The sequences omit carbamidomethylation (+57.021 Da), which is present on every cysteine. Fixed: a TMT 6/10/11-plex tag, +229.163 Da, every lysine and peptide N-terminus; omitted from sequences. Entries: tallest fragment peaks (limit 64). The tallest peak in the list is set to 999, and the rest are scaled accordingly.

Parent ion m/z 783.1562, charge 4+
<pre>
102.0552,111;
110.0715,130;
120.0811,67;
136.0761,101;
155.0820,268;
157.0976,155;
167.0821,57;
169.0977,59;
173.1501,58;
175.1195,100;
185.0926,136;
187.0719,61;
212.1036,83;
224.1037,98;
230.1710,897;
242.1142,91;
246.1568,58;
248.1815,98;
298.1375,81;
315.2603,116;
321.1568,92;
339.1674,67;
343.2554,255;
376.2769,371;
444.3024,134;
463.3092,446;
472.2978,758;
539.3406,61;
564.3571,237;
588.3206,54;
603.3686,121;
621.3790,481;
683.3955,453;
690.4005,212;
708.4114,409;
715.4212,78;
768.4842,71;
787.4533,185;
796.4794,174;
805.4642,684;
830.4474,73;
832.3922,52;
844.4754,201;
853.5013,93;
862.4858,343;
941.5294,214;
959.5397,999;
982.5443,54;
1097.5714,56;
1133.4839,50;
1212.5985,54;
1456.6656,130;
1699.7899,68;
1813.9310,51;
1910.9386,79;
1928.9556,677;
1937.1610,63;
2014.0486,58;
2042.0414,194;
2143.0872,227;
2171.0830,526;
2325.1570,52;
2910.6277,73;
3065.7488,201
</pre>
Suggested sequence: LEPNLGEDDEDKDLEPGPSGTSK - 0.99
Formula: C125[13C]12H220N29[15N]3O50
Error: -0.4 ppm
Explained intensity: 88%
Bonds covered: 20 of 22
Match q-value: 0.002
Source protein: Symplekin (SYMPK, Q92797)
Position in protein: 362-384
Organism: Homo sapiens
What each peak is: 959.5397 (y8), 230.1710 (whole tag), 472.2978 (b2), 805.4642 (y6), 1928.9556 (b13), 2171.0830 (b15), 621.3790 (y4), 683.3955 (b4), 463.3092 (y2), 708.4114 (y5), 376.2769 (y1), 862.4858 (y7), 155.0820 (internal-PG), 343.2554 (b1), 564.3571 (y3), 2143.0872 (a15), 941.5294 (y8-H2O), 690.4005 (y5-H2O), 844.4754 (y7-H2O), 2042.0414 (b14), 787.4533 (y6-H2O), 796.4794 (b5), 157.0976 (internal-PS-CO), 185.0926 (internal-PS), 444.3024 (a2), 1456.6656 (b11), 603.3686 (y4-H2O), 315.2603 (a1), 102.0552 (immonium E), 224.1037 (internal-GPS-H2O), 853.5013 (b6), 242.1142 (internal-GPS), 212.1036 (internal-PN), 1910.9386 (b13-H2O), 715.4212 (internal-KDLE), 768.4842 (a5), 339.1674 (internal-PGPS), 187.0719 (internal-GE), 2014.0486 (a14), 167.0821 (internal-PS-H2O), 1097.5714 (b8), 982.5443 (b7), 588.3206 (internal-DKD), 1212.5985 (b9), 2325.1570 (b17), 1813.9310 (b12)

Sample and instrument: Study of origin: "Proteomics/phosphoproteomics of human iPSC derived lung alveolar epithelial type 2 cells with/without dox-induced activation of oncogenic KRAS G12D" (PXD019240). The sample was taken from Homo sapiens. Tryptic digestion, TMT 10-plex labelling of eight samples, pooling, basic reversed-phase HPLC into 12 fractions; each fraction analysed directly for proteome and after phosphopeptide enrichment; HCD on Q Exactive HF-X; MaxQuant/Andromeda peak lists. Sample conditions: strain: iPSC line with NKX2-1 GFP and SFTPC tdTomato reporters; material: iPSC-derived alveolar epithelial type 2 cells; genotype: doxycycline-inducible KRAS G12D in AAVS1; extract: whole proteome; tmt mix: doxycycline vs vehicle. Digested with trypsin. The peptides were measured on Q Exactive HF-X. Note that fragments of known charge are reported as if singly charged.